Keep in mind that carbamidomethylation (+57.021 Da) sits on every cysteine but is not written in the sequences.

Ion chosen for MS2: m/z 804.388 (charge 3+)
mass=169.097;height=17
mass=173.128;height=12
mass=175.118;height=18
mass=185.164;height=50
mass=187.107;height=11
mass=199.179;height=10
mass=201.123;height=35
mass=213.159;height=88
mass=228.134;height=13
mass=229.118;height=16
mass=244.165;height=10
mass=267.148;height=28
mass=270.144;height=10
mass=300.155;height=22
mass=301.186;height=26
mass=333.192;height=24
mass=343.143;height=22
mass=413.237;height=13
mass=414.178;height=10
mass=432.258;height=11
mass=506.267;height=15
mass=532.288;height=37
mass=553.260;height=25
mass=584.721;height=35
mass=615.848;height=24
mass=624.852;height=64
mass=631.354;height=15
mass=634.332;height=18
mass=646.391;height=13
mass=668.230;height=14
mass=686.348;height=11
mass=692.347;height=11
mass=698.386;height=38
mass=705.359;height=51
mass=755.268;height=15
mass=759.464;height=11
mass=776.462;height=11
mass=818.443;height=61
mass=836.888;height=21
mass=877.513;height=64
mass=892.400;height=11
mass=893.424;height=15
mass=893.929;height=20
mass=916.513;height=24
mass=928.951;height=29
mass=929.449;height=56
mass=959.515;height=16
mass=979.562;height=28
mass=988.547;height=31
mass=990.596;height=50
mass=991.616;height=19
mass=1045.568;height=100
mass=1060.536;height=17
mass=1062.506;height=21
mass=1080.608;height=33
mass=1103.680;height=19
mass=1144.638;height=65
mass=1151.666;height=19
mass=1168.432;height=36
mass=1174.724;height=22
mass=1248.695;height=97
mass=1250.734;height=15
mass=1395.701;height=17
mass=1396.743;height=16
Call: TSCGDFSPMNAVVGGIIAQEVMK (90%)
PTMs: only the fixed ones; Elemental formula: C102H167N27O34S3; Calculated mass: 2410.1331 Da; Share of listed intensity explained: 25%; Source protein: E1 ubiquitin-activating enzyme (A0A7M7T829); Species: Nasonia vitripennis; Order taken from the database: T1-F6, P8-A11, G15-I16, E20-K23
Ion assignments:
mass=169.097;height=17 unknown
mass=173.128;height=12 unknown
mass=175.118;height=18 unknown
mass=185.164;height=50 unknown
mass=187.107;height=11 unknown
mass=199.179;height=10 unknown
mass=201.123;height=35 unknown
mass=213.159;height=88 unknown
mass=228.134;height=13 int(GGI)
mass=229.118;height=16 unknown
mass=244.165;height=10 unknown
mass=267.148;height=28 unknown
mass=270.144;height=10 unknown
mass=300.155;height=22 unknown
mass=301.186;height=26 unknown
mass=333.192;height=24 unknown
mass=343.143;height=22 int(PMN)
mass=413.237;height=13 unknown
mass=414.178;height=10 int(PMNA)
mass=432.258;height=11 unknown
mass=506.267;height=15 y4
mass=532.288;height=37 unknown
mass=553.260;height=25 unknown
mass=584.721;height=35 unknown
mass=615.848;height=24 unknown
mass=624.852;height=64 unknown
mass=631.354;height=15 unknown
mass=634.332;height=18 y5
mass=646.391;height=13 unknown
mass=668.230;height=14 b6
mass=686.348;height=11 unknown
mass=692.347;height=11 unknown
mass=698.386;height=38 unknown
mass=705.359;height=51 y6
mass=755.268;height=15 b7
mass=759.464;height=11 unknown
mass=776.462;height=11 unknown
mass=818.443;height=61 y7
mass=836.888;height=21 unknown
mass=877.513;height=64 unknown
mass=892.400;height=11 unknown
mass=893.424;height=15 unknown
mass=893.929;height=20 unknown
mass=916.513;height=24 unknown
mass=928.951;height=29 unknown
mass=929.449;height=56 unknown
mass=959.515;height=16 unknown
mass=979.562;height=28 unknown
mass=988.547;height=31 y9
mass=990.596;height=50 unknown
mass=991.616;height=19 unknown
mass=1045.568;height=100 y10
mass=1060.536;height=17 unknown
mass=1062.506;height=21 unknown
mass=1080.608;height=33 unknown
mass=1103.680;height=19 unknown
mass=1144.638;height=65 y11
mass=1151.666;height=19 unknown
mass=1168.432;height=36 b11
mass=1174.724;height=22 unknown
mass=1248.695;height=97 unknown
mass=1250.734;height=15 unknown
mass=1395.701;height=17 unknown
mass=1396.743;height=16 unknown

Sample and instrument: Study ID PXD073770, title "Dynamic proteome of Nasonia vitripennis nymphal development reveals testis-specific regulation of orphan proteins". Sample organism: Nasonia vitripennis. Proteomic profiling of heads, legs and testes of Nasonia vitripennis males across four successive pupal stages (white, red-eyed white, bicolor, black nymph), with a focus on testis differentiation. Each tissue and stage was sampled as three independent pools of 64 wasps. Digestion: trypsin. The instrument in this experiment was Q Exactive HF.